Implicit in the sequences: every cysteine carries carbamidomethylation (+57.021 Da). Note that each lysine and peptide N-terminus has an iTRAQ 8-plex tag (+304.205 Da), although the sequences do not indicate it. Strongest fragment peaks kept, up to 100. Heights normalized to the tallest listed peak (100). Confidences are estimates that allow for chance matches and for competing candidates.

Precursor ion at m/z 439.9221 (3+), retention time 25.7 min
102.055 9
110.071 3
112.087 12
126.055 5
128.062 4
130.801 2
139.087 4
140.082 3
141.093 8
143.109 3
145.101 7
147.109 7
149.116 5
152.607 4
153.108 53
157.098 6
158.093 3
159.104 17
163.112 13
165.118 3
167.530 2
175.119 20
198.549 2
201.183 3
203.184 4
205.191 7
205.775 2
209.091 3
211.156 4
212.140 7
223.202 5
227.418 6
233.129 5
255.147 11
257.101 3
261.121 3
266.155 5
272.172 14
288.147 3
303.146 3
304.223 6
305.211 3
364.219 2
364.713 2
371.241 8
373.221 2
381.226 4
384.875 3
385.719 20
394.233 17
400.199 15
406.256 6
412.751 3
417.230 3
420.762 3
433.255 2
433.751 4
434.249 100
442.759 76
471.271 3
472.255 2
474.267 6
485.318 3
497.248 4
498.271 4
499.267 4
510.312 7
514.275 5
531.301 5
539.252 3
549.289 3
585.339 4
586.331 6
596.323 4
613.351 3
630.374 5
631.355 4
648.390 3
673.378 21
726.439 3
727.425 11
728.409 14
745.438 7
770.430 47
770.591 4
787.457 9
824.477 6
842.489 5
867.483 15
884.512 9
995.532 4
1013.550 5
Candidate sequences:
1. EPPYRVPR | 0.99
Modified residues: only the fixed ones
Precursor mass error: -4.8 ppm
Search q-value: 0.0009
Protein: Matrin-3 (MATR3, A0A8C2PFC6)
Location: 216-223
Organism: Capra hircus
Neutral mass: 1316.744 Da
Order taken from the database: P3-R5
Ion assignments: 175.119 -> y1, 272.172 -> y2, 371.241 -> y3, 787.457 -> y6, 394.233 -> y6 2+, 884.512 -> y7, 442.759 -> y7 2+, 474.267 -> b5 2+, 158.093 -> y1-NH3, 255.147 -> y2-NH3, 510.312 -> y4-NH3, 673.378 -> y5-NH3, 770.430 -> y6-NH3, 385.719 -> y6-NH3 2+, 867.483 -> y7-NH3, 233.129 -> PY-CO internal, 261.121 -> PY internal, 514.275 -> PPYR internal, 613.351 -> PPYRV internal, 102.055 -> E immonium, 112.087 -> R-NH3 immonium, 305.211 -> whole tag

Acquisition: The sample analysed here came from Capra hircus. Protease: trypsin. Spectrometer: Q Exactive HF.